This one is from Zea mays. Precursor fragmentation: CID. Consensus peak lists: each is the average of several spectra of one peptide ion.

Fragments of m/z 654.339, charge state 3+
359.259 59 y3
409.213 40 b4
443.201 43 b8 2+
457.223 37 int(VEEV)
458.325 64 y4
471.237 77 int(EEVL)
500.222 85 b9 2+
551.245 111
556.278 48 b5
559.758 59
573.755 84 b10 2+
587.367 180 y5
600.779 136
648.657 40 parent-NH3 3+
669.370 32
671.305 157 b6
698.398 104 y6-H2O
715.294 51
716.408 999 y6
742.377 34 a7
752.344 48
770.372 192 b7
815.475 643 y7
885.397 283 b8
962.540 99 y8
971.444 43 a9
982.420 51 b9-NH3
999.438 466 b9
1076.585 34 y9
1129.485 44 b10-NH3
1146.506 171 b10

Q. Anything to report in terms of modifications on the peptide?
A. No, nothing to report.

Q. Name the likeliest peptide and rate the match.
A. GLTHFDVDNFVEEVLVK 99%

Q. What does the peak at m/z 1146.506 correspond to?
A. Assignment for m/z 1146.506: b10, i.e. the first 10 residues (GLTHFDVDNF), charge 1+.